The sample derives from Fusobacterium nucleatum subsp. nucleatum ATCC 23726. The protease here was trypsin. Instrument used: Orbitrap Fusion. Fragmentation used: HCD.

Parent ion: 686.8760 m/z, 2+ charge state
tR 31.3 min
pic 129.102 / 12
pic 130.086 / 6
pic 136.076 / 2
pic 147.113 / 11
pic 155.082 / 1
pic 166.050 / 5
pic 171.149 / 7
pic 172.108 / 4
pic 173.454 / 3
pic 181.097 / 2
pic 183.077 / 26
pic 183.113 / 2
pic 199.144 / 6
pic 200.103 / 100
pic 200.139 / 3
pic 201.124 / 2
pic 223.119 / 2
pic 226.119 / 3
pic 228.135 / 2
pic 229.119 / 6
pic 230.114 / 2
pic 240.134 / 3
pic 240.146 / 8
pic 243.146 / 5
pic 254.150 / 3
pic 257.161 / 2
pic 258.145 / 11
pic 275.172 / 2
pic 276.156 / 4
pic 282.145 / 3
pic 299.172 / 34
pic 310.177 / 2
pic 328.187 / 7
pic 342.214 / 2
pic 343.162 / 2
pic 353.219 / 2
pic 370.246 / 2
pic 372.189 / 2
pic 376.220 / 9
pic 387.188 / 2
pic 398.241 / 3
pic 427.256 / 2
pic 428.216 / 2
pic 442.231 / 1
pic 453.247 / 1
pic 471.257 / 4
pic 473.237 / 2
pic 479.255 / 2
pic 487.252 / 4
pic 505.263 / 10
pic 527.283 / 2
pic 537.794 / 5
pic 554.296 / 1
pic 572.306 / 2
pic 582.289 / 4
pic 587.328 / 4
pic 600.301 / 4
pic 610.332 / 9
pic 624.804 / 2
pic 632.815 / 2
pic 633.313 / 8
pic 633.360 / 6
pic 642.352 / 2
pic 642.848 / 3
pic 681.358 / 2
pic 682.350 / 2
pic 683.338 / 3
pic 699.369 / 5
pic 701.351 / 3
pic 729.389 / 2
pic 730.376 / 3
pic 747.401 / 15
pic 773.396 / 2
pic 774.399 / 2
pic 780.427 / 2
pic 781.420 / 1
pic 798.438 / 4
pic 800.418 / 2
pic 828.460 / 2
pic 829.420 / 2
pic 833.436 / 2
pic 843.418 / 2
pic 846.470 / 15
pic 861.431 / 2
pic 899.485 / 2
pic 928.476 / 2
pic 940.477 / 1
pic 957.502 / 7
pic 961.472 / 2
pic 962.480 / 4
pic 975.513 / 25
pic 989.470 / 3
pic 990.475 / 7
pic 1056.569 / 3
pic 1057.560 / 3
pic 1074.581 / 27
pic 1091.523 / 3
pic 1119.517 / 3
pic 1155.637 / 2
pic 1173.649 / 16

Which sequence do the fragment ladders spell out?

Given a precursor m/z of 686.8760 and a charge of 2+, the neutral mass equals 1371.737 Da.

For the y series, read from the C-terminus and start from water plus a proton (19.018):
y1 147.113: +128.095 = K
y2 275.172: +128.059 = Q
y3 376.220: +101.048 = T
y4 505.263: +129.043 = E
y5 633.360: +128.097 = K
y6 747.401: +114.041 = N
y7 846.470: +99.069 = V
y8 975.513: +129.043 = E
y9 1074.581: +99.068 = V
y10 1173.649: +99.068 = V
Last y ion to MH+: 199.10 = a gap (could be A + Q, in either order)

Reading from the N-terminal end, the b series starts at a proton (1.007):
b2 200.103: +199.096 = a gap (could be A + Q, in either order)
b3 299.172: +99.069 = V
b4 398.241: +99.069 = V
b5 527.283: +129.042 = E

The steps fix <gap 199.096>VVEVNKETQK, where a mass stands for residues that they leave open.

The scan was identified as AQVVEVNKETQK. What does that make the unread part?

Gap 199.096 -> AQ (199.096)
The peptide's calculated mass is 1371.736 Da.

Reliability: near certain
Assigned peaks:
ion	m/z
y(1)-H2O	129.102
y(1)-NH3	130.086
y(1)	147.113
internal-VV-CO	171.149
a(2)	172.108
b(2)-NH3	183.077
internal-VV	199.144
b(2)	200.103
internal-QV-CO	200.139
internal-VE-CO	201.124
internal-QV	228.135
internal-VE	229.119
internal-TQ	230.114
internal-NK	243.146
y(2)-H2O	257.161
y(2)-NH3	258.145
y(2)	275.172
b(3)-NH3	282.145
b(3)	299.172
internal-VVE-H2O	310.177
internal-VVE	328.187
internal-VNK	342.214
internal-EVN	343.162
a(4)	370.246
internal-NKE	372.189
y(3)	376.220
b(4)	398.241
internal-VVEV	427.256
internal-VEVN	442.231
internal-EVNK	471.257
internal-NKET	473.237
y(8)-H2O^2	479.255
y(4)-H2O	487.252
y(4)	505.263
b(5)	527.283
y(9)^2	537.794
y(10)^2	587.328
y(5)	633.360
y(11)-H2O^2	642.352
y(11)-NH3^2	642.848
y(6)-H2O	729.389
y(6)-NH3	730.376
y(6)	747.401
y(7)-H2O	828.460
y(7)	846.470
y(8)-H2O	957.502
y(8)	975.513
y(9)-H2O	1056.569
y(9)-NH3	1057.560
y(9)	1074.581
y(10)-H2O	1155.637
y(10)	1173.649